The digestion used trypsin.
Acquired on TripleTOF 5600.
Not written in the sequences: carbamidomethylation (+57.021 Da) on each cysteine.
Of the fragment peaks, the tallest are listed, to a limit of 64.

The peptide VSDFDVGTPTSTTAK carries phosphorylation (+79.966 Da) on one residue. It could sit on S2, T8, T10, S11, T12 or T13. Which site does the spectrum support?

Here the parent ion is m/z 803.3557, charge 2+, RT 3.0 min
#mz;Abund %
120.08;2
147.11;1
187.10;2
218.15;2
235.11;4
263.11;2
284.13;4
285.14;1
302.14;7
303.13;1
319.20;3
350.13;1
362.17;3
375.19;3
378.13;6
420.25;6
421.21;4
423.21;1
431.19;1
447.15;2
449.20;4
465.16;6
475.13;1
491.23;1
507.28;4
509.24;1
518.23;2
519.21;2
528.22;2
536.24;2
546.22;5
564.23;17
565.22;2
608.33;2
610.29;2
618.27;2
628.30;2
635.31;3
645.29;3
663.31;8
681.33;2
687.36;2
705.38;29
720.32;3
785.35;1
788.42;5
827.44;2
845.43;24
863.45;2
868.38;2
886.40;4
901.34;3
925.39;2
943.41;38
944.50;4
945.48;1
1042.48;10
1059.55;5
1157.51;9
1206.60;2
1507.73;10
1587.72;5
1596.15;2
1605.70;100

The peptide is VSDFDVGT[Phospho]PTSTTAK, with the modification on T8. T8 fits y6 at 608.33, y7 at 705.38 and b8 at 901.34; the alternative, T10, fails to. The fragment evidence, y5 at 507.28, y7 at 705.38 and b8 at 901.34, agrees with T8 but not with S11. Judged by y4 at 420.25, y5 at 507.28 and y7 at 705.38, the fit is to T8 and not to T12.

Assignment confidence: 99%
Fragment assignments:
120.08: immonium F
147.11: y1
218.15: y2
235.11: internal DF-CO
263.11: internal DF
284.13: b3-H2O
302.14: b3
319.20: y3
350.13: internal SDF
378.13: internal DFD
420.25: y4
421.21: a4
423.21: y9-H3PO4 2+
431.19: b4-H2O
449.20: b4
465.16: internal SDFD
507.28: y5
536.24: a5
546.22: b5-H2O
564.23: b5
608.33: y6
635.31: a6
645.29: b6-H2O
663.31: b6
687.36: y7-H2O
705.38: y7
720.32: b7
788.42: y8-H3PO4
845.43: y9-H3PO4
868.38: y8-H2O
886.40: y8
901.34: b8
925.39: y9-H2O
943.41: y9
944.50: y10-H3PO4
1042.48: y10
1059.55: y11-H3PO4
1157.51: y11
1206.60: y12-H3PO4
1605.70: parent